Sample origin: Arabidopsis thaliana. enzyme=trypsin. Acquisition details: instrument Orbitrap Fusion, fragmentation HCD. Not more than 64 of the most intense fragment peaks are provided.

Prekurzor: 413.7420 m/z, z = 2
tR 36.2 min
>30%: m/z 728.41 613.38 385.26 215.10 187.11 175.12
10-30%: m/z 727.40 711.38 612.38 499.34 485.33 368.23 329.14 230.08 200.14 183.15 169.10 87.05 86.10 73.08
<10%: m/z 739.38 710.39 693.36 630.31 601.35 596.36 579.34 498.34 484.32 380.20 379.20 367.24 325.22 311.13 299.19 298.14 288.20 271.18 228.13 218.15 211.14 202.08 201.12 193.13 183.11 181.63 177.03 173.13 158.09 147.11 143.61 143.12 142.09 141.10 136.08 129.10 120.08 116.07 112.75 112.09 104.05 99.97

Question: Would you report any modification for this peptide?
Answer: No, none.

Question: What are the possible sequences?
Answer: VDNIPIR
Probability correct: 0.90
Close rivals: VDNLPIR [0.10]
The I/L forms fit the peaks equally well.

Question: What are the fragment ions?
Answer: 86.10 = Imm-L/I, 87.05 = Imm-N, 112.09 = Imm-R-NH3, 158.09 = y1-NH3+, 175.12 = y1+, 183.15 = internal IP-CO, 187.11 = a2+, 200.14 = internal NI-CO, 202.08 = internal DN-CO, 211.14 = internal IP, 215.10 = b2+, 228.13 = internal NI, 230.08 = internal DN, 271.18 = y2-NH3+, 288.20 = y2+, 311.13 = b3-H2O+, 329.14 = b3+, 367.24 = y3-H2O+, 368.23 = y3-NH3+, 385.26 = y3+, 498.34 = y4+, 612.38 = y5+, 710.39 = y6-NH3+, 727.40 = y6+

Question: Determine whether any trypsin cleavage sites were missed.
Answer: There are none.